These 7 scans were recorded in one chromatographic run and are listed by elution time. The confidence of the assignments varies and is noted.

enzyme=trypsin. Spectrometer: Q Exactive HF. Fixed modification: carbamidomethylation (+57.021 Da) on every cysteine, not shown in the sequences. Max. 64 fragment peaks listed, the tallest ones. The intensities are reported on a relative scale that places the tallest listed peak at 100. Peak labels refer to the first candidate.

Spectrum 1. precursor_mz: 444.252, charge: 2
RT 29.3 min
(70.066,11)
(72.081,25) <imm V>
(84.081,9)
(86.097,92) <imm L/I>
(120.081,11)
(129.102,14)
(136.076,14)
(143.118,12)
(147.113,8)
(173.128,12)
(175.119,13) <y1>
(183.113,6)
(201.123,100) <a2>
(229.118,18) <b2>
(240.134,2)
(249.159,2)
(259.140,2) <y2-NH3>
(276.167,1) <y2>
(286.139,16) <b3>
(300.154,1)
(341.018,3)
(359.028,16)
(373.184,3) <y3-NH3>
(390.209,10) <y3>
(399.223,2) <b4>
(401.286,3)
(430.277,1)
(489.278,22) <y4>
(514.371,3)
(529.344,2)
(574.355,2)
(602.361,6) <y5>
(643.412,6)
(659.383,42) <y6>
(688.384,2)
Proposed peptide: DLGLVNTR
Match confidence: 90%
Close rivals: none in contention

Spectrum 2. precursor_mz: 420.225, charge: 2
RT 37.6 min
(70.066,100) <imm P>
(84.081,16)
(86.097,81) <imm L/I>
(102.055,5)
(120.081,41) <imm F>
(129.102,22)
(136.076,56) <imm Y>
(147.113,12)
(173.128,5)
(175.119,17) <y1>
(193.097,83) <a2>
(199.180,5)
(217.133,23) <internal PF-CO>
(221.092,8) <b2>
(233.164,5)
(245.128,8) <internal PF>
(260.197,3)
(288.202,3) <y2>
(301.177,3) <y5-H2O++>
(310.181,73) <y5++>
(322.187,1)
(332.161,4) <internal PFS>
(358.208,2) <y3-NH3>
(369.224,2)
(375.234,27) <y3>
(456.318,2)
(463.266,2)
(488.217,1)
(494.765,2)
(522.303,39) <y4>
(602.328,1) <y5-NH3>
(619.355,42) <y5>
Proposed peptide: GYPFSLR
Match confidence: 80%
Close rivals: none in contention

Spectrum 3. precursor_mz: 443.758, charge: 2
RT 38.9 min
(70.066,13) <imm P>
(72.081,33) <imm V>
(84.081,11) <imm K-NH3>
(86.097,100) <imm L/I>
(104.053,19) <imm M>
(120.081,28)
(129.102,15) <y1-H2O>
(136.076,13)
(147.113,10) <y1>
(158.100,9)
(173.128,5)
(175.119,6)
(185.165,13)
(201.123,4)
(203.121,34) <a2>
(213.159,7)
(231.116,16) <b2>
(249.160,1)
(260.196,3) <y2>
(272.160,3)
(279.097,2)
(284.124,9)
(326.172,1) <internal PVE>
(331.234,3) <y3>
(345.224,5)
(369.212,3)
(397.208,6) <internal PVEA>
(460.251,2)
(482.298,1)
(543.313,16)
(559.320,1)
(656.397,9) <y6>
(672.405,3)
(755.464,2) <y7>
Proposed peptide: MVPVEALK
Match confidence: 75%
Close rivals: none in contention

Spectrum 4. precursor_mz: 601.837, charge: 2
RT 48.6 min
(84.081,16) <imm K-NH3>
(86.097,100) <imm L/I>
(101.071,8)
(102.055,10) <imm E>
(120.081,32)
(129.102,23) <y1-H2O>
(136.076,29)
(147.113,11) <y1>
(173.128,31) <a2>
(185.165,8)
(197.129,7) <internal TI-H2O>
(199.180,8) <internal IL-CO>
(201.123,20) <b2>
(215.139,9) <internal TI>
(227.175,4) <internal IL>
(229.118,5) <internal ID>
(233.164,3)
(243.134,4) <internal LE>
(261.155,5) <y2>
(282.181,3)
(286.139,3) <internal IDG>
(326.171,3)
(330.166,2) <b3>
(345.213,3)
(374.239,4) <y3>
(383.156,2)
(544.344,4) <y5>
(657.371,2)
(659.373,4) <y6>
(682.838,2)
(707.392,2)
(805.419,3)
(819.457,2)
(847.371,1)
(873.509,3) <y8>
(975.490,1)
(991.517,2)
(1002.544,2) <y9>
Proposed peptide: SLETIDGILNK
Match confidence: 95%
Close rivals: none in contention

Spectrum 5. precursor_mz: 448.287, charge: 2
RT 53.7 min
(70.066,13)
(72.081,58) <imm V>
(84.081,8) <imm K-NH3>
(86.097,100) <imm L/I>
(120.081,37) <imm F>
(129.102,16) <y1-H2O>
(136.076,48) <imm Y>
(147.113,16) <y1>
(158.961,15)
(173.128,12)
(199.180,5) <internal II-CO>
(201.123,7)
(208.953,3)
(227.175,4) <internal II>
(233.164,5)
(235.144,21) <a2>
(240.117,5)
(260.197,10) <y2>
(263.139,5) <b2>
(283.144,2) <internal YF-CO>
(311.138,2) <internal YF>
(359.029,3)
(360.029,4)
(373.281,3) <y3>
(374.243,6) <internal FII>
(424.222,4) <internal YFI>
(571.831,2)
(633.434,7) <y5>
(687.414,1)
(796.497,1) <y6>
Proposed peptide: VYFIIIK
Match confidence: 35%
Close rivals: VYFLLLK [35%]
The sequence fits with Ile and with Leu.

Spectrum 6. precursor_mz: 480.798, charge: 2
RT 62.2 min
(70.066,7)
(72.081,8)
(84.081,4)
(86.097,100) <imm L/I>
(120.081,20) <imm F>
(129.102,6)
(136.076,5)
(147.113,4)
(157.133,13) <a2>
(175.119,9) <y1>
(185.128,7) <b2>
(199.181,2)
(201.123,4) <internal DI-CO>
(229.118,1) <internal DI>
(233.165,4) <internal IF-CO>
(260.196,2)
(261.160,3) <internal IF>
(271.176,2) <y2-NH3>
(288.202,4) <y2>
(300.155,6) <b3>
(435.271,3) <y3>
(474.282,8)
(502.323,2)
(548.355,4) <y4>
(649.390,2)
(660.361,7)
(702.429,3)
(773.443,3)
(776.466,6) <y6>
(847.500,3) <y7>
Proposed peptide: IADIIFLR
Match confidence: 95%
Close rivals: none in contention

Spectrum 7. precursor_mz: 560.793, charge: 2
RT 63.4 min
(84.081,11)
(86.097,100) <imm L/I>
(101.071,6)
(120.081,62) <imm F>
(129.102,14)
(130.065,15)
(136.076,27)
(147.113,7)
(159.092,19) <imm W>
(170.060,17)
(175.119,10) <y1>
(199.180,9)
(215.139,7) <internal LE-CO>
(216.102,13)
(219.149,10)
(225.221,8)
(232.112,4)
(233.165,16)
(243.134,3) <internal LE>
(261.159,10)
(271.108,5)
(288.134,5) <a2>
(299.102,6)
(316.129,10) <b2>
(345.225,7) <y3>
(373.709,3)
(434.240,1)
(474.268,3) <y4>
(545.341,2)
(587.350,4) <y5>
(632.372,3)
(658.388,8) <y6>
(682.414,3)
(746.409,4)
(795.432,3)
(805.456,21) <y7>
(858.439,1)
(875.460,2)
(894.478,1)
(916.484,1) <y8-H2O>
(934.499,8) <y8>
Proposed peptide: WEFALEGLR
Match confidence: 99%
Close rivals: none in contention